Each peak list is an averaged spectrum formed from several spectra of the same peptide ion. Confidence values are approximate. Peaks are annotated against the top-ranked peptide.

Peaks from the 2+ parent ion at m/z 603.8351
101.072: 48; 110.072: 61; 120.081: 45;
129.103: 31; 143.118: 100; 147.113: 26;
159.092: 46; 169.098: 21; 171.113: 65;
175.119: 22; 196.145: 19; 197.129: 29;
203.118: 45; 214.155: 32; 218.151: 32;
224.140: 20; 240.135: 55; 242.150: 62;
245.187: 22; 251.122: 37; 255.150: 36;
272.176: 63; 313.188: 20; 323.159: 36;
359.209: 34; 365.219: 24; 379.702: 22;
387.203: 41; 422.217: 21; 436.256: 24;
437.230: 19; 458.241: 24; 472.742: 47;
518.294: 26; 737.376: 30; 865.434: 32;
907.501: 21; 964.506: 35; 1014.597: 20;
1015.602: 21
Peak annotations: 110.07 H immonium, 159.09 W immonium, 245.19 y2, 272.18 a2, 422.22 b7-H2O++, 437.23 b3, 472.74 b8-H2O++, 907.50 y8
Best hit: WLHSLHSTLL
Conf.: fairly high, 90%
Mods: none
Bond coverage: 3 of 9
Order taken from the database: W1-L2, S4-T8

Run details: The analysed material came from Escherichia coli. Fragmentation was carried out by HCD.